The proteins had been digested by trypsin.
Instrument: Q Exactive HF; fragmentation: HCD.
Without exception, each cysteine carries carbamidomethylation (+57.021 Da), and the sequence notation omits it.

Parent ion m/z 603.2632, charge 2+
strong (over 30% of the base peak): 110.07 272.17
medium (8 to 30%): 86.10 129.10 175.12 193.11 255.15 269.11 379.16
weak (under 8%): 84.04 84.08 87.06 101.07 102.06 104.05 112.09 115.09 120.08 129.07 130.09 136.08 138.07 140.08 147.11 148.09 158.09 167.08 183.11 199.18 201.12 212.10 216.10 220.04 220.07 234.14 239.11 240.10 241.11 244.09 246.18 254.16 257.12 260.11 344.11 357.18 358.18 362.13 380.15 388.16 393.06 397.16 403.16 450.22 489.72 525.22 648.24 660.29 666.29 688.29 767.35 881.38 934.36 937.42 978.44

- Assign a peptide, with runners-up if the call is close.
  HMQQYMDPR
How sure: very high, 99%
Alternatives: none

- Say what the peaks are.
  272.17: y2; 110.07: imm. H; 175.12: y1; 269.11: b2; 379.16: b3-H2O; 255.15: y2-NH3; 136.08: imm. Y; 254.16: y2-H2O; 241.11: a2; 257.12: internal-QQ; 260.11: internal-MQ; 158.09: y1-NH3; 112.09: imm. R-NH3; 101.07: imm. Q; 84.04: imm. Q-NH3; 104.05: imm. M; 525.22: b4; 934.36: b7; 397.16: b3; 388.16: internal-MQQ; 937.42: y7; 688.29: b5; 660.29: a5

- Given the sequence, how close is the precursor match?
  The computed m/z is 603.2632; the error is therefore +0.1 ppm.